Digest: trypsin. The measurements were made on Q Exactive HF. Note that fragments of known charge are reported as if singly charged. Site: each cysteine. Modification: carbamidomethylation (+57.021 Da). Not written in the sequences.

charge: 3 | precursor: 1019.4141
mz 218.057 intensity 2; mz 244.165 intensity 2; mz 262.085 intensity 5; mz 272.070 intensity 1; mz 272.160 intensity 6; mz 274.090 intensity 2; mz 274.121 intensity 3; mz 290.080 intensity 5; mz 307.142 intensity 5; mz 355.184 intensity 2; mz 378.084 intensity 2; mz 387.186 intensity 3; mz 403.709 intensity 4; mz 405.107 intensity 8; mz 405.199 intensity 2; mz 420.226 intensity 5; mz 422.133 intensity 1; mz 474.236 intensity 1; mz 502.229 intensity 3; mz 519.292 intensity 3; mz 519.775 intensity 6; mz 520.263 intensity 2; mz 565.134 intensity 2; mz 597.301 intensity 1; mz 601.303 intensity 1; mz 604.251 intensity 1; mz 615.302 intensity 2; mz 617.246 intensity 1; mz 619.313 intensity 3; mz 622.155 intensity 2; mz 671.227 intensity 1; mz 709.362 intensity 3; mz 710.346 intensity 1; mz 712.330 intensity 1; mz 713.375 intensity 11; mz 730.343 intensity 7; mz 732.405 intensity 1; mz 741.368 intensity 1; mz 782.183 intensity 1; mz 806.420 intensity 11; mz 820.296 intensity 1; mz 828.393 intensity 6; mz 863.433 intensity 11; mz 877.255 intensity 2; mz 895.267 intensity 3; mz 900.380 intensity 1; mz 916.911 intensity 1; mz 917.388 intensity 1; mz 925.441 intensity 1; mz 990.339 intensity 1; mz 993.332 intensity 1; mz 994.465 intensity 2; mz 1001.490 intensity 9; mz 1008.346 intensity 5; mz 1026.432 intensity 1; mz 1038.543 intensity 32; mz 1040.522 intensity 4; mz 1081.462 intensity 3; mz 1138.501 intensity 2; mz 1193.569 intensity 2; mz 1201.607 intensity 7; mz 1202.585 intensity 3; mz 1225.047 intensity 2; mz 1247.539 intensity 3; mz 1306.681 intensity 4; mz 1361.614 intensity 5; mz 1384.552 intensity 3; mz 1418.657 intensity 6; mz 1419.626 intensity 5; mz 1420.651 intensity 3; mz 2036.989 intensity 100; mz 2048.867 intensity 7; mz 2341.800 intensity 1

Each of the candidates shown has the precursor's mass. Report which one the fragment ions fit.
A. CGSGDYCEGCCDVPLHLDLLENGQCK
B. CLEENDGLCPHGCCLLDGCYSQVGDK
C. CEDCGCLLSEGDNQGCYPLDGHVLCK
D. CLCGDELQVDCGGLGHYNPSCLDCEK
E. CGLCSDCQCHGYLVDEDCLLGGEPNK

CEDCGCLLSEGDNQGCYPLDGHVLCK, labeled C. The counts of b and y ions that match are 2 for A, 1 for B, 20 for C, 1 for D and 2 for E.

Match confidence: very strong
Fragment annotation:
262.085,a(2)+
272.070,b(2)-H2O+
290.080,b(2)+
307.142,y(2)+
387.186,int(LSEG)
405.107,b(3)+
420.226,y(3)+
474.236,int(CLLS)
519.292,y(4)+
519.775,y(9)++
565.134,b(4)+
601.303,y(10)++
619.313,int(PLDGHV)
622.155,b(5)+
713.375,y(6)+
782.183,b(6)+
828.393,y(7)+
877.255,b(7)-H2O+
895.267,b(7)+
916.911,y(16)++
990.339,b(8)-H2O+
1008.346,b(8)+
1038.543,y(9)+
1201.607,y(10)+
1361.614,y(11)+
1418.657,y(12)+
2048.867,y(18)+